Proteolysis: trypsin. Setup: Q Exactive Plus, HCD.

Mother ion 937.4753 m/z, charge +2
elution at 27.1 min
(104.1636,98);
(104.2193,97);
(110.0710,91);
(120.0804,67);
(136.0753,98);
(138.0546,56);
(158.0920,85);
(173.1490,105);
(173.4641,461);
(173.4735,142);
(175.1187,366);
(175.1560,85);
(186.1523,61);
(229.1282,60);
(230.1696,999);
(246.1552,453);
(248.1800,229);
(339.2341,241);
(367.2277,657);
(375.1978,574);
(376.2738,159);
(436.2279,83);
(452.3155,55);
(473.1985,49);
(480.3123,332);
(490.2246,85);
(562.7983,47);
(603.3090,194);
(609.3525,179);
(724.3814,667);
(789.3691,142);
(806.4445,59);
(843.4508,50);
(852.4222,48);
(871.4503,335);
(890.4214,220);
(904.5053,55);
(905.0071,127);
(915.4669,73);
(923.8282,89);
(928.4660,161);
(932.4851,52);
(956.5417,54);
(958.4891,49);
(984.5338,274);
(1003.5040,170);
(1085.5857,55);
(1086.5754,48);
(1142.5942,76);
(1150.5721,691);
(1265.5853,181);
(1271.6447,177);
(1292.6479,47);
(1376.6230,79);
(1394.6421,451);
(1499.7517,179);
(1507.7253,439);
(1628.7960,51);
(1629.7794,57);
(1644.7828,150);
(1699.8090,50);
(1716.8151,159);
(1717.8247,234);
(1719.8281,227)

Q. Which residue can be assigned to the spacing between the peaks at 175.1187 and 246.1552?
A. A gap of 71.0365 fits alanine (A), residue mass 71.0371.

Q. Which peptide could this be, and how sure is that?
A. (+229.16)-HIEDFITGEIDEAR (confidence 99%)

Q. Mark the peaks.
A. 175.1187 -> y1 | 246.1552 -> y2 | 375.1978 -> y3 | 490.2246 -> y4 | 603.3090 -> y5 | 789.3691 -> y7 | 890.4214 -> y8 | 1003.5040 -> y9 | 1150.5721 -> y10 | 1394.6421 -> y12 | 1507.7253 -> y13 | 367.2277 -> b1 | 480.3123 -> b2 | 609.3525 -> b3 | 724.3814 -> b4 | 871.4503 -> b5 | 984.5338 -> b6 | 1085.5857 -> b7 | 1142.5942 -> b8 | 1271.6447 -> b9 | 1499.7517 -> b11 | 1628.7960 -> b12 | 158.0920 -> y1-NH3 | 229.1282 -> y2-NH3 | 473.1985 -> y4-NH3 | 1376.6230 -> y12-H2O | 562.7983 -> b8-H2O(2+) | 339.2341 -> a1 | 452.3155 -> a2 | 843.4508 -> a5 | 956.5417 -> a6 | 928.4660 -> precursor-H2O(2+) | 110.0710 -> imm(H) | 120.0804 -> imm(F) | 230.1696 -> intact tag

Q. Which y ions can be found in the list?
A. y1, y2, y3, y4, y5, y7, y8, y9, y10, y12 and y13.